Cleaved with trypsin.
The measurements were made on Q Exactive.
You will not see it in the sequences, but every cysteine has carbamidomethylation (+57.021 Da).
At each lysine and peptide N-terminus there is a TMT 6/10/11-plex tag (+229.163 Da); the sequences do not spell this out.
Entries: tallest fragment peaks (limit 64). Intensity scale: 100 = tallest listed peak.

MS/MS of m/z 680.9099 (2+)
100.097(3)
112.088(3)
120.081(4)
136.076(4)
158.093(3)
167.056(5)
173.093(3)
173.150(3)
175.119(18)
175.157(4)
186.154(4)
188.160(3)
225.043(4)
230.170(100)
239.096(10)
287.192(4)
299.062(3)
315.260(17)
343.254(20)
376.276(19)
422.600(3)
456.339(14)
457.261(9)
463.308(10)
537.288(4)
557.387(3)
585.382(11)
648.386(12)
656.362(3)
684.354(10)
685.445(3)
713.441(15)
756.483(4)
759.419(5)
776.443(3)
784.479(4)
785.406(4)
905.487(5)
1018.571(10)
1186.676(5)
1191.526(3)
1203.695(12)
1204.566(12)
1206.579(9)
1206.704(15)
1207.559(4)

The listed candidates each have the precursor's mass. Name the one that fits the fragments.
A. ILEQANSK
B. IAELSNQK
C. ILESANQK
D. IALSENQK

A, ILEQANSK.

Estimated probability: 99%
Assigned peaks:
230.170 → tag ion
315.260 → a1+
343.254 → b1+
376.276 → y1+
456.339 → b2+
463.308 → y2+
557.387 → a3+
585.382 → b3+
648.386 → y4+
685.445 → a4+
713.441 → b4+
756.483 → a5+
759.419 → y5-NH3+
776.443 → y5+
784.479 → b5+
905.487 → y6+
1018.571 → y7+